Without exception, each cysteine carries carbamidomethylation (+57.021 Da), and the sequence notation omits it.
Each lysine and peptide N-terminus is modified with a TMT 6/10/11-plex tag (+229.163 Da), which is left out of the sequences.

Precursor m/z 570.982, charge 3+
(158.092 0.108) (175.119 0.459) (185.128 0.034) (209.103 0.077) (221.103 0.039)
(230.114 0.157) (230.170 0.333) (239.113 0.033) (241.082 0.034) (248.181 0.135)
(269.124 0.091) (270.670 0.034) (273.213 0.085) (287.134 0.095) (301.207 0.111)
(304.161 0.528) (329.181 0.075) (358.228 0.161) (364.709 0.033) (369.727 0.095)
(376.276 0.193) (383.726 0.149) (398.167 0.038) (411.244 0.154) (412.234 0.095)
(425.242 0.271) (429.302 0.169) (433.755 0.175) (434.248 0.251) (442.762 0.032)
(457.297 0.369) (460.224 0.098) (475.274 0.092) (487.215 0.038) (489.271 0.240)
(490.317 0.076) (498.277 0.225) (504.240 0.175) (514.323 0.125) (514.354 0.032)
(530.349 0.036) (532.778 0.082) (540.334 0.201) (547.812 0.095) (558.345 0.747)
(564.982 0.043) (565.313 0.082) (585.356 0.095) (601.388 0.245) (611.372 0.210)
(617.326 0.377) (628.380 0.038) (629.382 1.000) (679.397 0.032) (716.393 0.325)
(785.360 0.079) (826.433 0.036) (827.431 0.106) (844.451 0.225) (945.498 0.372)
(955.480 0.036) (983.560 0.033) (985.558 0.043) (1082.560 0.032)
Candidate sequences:
  AGVTAHTQVLAEER (99%)
Modified residues: only the fixed ones
Monoisotopic mass: 1709.9263 Da
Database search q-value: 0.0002
Protein match: Semaphorin-3B (SEMA3B, Q13214)
Species: Homo sapiens
Order not shown by the fragments: A11-E12
Fragment assignments:
b5	629.382
b4	558.345
y2	304.161
y1	175.119
y5	617.326
y8	945.498
b3	457.297
intact tag	230.170
y6	716.393
b7-H2O++	425.242
b7++	434.248
a5	601.388
b8-H2O++	489.271
y7	844.451
b8++	498.277
b5-H2O	611.372
b4-H2O	540.334
y4	504.240
a3	429.302
b2	358.228
int. TQ	230.114
b6++	383.726
b1	301.207
y1-NH3	158.092
y7-NH3	827.431
y2-NH3	287.134
b9++	547.812
a1	273.213
y9-H2O++	532.778
precursor-H2O+++ M+1	565.313
int. AH	209.103
int. TQV	329.181
precursor-H2O+++	564.982
int. HT-H2O	221.103
y4-NH3	487.215
a4	530.349
int. LA	185.128
int. HT	239.113
y9	1082.560

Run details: Source organism: Homo sapiens. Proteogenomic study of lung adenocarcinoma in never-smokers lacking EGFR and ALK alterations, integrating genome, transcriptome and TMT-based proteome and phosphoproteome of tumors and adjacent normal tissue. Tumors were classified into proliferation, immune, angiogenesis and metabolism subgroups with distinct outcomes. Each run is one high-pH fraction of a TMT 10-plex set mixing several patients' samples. Recorded for this sample: material: lung tissue; clinical group: never-smoker lung adenocarcinoma without EGFR or ALK alteration; extract: tryptic peptides, high-pH reversed-phase fraction, global proteome; fraction: 4. The protease used was trypsin. Instrument and fragmentation method: Q Exactive, HCD.